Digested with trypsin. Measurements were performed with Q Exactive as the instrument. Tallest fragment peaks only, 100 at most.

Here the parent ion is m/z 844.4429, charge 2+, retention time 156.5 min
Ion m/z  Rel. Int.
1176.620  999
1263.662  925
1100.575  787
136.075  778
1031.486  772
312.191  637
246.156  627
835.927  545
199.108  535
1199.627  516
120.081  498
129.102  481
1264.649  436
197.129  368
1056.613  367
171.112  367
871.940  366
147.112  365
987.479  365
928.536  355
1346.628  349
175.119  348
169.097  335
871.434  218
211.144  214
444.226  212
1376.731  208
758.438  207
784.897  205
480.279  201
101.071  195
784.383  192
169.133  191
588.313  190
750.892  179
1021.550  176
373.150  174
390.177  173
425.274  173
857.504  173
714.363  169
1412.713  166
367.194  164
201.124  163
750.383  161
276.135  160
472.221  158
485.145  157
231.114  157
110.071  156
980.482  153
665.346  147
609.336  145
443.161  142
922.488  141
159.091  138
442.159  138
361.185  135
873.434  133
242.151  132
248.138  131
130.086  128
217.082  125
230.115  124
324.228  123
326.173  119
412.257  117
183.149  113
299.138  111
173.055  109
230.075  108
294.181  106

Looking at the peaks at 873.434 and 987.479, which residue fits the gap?
The match is asparagine (N): gap 114.045, residue mass 114.043.

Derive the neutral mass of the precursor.
1686.871 Da, the result of (m/z minus 1.00728) times 2.

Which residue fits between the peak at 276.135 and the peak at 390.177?
The spacing comes out at 114.042. That corresponds to asparagine (N), residue mass 114.043.

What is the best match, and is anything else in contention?
QFNVVLNGLDNLDAR (0.99)

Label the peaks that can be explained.
a1 = 101.07, imm F = 120.08, y1 = 175.12, y2 = 246.16, a2 = 248.14, b2 = 276.14, y3 = 361.19, b3-NH3 = 373.15, b3 = 390.18, b4-NH3 = 472.22, b5 = 588.31, prec-NH3²⁺ = 835.93, y8 = 873.43, y9 = 987.48, b10 = 1100.58, y11 = 1199.63

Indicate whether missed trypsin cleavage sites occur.
Missed sites: 0.

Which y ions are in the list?
y1, y2, y3, y8, y9 and y11.